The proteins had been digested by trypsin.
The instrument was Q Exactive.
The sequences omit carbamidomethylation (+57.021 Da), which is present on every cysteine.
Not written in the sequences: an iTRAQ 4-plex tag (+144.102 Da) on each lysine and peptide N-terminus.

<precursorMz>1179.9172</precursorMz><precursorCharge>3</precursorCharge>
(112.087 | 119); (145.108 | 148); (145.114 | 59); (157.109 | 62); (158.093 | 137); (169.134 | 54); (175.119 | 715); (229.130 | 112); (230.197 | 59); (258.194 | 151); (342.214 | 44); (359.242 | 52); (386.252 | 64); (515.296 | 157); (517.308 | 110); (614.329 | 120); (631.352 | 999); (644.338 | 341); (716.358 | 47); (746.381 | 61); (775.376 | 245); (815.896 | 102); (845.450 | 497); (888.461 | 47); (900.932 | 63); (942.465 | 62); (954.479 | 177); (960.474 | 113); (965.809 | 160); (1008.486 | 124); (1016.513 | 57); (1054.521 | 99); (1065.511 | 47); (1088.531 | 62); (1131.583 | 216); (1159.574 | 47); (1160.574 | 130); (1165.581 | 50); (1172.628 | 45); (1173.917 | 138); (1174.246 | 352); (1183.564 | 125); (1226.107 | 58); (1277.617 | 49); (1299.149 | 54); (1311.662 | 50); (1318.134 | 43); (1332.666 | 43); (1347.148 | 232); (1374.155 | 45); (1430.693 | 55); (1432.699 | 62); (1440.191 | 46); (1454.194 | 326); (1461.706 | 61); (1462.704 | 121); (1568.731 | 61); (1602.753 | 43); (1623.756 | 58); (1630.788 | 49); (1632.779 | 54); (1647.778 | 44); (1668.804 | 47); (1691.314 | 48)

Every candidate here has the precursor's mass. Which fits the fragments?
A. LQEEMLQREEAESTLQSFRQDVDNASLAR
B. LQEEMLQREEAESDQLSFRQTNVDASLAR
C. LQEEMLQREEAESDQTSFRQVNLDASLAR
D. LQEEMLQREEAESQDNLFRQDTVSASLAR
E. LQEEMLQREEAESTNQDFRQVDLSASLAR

(A)
The b and y ion matches total 24 for A, 19 for B, 17 for C, 17 for D and 17 for E.

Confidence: 99%
What each peak is:
175.119,y1
359.242,y3
517.308,y5
631.352,y6
746.381,y7
845.450,y8
960.474,y9
1088.531,y10
954.479,y17++
1054.521,y19++
1183.564,y21++
1008.486,y26+++
258.194,b1
386.252,b2
515.296,b3
644.338,b4
775.376,b5
888.461,b6
1016.513,b7
1172.628,b8
1430.693,b10
1630.788,b12
815.896,b12++
1347.148,b21++
1454.194,b23++
157.109,y1-H2O
158.093,y1-NH3
229.130,y2-NH3
342.214,y3-NH3
614.329,y6-NH3
942.465,y9-H2O
1461.706,y13-NH3
900.932,b14-H2O++
1065.511,b17-NH3++
230.197,a1
1173.917,prec-H2O+++
1174.246,prec-NH3+++
112.087,R-NH3 immonium
145.108,whole tag